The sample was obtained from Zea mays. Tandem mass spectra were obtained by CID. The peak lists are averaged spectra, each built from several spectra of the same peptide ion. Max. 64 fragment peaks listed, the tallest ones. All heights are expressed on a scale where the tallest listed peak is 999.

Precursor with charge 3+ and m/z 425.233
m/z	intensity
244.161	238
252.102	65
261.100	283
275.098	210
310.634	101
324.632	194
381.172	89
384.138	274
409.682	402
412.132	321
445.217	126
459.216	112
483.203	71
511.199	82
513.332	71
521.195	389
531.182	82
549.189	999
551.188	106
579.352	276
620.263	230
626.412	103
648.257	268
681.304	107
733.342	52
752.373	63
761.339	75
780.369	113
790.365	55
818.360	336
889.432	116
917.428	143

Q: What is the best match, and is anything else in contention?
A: HGGC[+57.0215]HVLGVIPK
Chance of being right: 0.99

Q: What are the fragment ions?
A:
y2: 244.161
b3: 252.102
b5^2: 275.098
b6^2: 324.632
b7^2: 381.172
a4: 384.138
b8^2: 409.682
b4: 412.132
b9^2: 459.216
y5: 513.332
a5: 521.195
b5-H2O: 531.182
b5: 549.189
a6: 620.263
y6: 626.412
b6: 648.257
a7: 733.342
b7: 761.339
a8: 790.365
b8: 818.360
a9: 889.432
b9: 917.428

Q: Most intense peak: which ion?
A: m/z 549.189 is assigned as b5, that is, the first 5 residues (HGGCH), charge 1+.